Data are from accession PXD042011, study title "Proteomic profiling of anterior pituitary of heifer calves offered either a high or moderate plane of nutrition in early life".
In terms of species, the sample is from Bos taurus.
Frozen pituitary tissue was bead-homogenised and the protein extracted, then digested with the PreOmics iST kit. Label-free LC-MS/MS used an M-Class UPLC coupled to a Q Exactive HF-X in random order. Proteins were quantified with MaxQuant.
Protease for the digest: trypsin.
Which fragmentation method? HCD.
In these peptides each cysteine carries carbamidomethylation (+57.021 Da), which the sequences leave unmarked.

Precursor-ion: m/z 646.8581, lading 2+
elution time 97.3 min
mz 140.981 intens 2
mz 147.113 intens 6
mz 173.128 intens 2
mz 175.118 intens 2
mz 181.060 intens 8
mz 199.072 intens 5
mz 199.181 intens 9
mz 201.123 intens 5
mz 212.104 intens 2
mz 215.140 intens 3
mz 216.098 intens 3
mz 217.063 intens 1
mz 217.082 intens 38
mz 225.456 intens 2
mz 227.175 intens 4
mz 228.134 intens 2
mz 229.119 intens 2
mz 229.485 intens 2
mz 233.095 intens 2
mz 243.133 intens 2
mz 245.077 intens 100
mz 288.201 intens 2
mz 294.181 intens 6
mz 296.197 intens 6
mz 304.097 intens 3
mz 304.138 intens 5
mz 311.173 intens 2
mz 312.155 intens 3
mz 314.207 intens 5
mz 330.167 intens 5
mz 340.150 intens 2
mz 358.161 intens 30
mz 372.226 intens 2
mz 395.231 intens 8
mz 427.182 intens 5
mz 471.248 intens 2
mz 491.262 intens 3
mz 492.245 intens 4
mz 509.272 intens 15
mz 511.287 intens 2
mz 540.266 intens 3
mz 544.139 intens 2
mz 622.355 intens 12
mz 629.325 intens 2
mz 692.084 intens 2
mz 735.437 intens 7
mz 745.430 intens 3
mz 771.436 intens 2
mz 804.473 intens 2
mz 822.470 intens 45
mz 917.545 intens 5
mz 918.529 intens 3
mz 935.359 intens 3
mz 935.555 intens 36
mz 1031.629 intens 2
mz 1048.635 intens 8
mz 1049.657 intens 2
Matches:
- DEILSLINTFK - 0.99
Mods: none; Calculated mass: 1291.7024 Da; Intensity explained: 84%; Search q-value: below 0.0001; Source protein: SCARB2 protein (SCARB2, A6QQP4); Location: 182-192; Organism: Bos taurus; Precursor neutral mass: 1291.702 Da
Identified fragments: y(1) 147.113, y(2) 294.181, y(3) 395.231, y(4) 509.272, y(5) 622.355, y(6) 735.437, y(7) 822.470, y(8) 935.555, y(9) 1048.635, b(2) 245.077, b(3) 358.161, b(4) 471.248, y(4)-H2O 491.262, y(4)-NH3 492.245, y(8)-H2O 917.545, y(8)-NH3 918.529, b(3)-H2O 340.150, b(5)-H2O 540.266, a(2) 217.082, a(3) 330.167, internal LS-CO 173.128, internal IL-CO 199.181, internal LS 201.123, internal EI-CO 215.140, internal NT 216.098, internal IL 227.175, internal IN 228.134, internal EI 243.133, internal ILS-H2O 296.197, internal ILS 314.207